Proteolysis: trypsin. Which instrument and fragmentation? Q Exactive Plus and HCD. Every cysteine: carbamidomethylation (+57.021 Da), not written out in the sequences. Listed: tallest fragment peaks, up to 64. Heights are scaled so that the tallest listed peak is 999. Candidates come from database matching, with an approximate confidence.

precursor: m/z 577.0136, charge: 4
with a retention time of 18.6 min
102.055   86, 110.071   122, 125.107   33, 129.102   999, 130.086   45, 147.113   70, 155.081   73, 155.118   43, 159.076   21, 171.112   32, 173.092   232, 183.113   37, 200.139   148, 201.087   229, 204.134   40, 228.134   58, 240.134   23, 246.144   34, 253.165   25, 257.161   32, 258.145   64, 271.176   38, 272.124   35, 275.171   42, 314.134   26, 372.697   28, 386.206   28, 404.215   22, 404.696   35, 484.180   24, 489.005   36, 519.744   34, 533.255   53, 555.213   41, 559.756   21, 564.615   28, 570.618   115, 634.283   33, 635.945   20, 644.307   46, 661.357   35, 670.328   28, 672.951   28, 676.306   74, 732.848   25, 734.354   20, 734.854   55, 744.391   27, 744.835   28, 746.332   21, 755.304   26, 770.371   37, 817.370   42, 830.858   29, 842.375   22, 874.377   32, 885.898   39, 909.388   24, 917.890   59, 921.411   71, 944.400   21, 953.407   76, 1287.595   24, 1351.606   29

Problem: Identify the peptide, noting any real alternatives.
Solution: AKAEASSGDHPTDTEM[+15.9949]KEEQK
Confidence: confident
Other contenders: none in contention

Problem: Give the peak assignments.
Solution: Imm-E 102.055, Imm-H 110.071, y1-H2O 129.102, y1-NH3 130.086, y1 147.113, b2-NH3 183.113, b2 200.139, b3-H2O 253.165, y2-H2O 257.161, y2-NH3 258.145, b3 271.176, internal-AEA 272.124, y2 275.171, internal-PTD 314.134, y6-CH4SO^2 372.697, y3-H2O 386.206, y3 404.215, y6^2 404.696, y8^2 519.744, y4 533.255, b13^2 634.283, y17^3 635.945, y11-CH4SO^2 644.307, y5 661.357, y11^2 676.306, y6-CH4SO 744.391, y12^2 744.835, b9 817.370, y14^2 830.858, y15-CH4SO^2 842.375, y15^2 874.377, y16-CH4SO^2 885.898, y16-NH3^2 909.388, y16^2 917.890, y17-CH4SO^2 921.411, y17-H2O^2 944.400, y17^2 953.407, y11 1351.606

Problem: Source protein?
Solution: Peptidyl-prolyl cis-trans isomerase FKBP4 (FKBP4, Q02790), residues 425 to 445.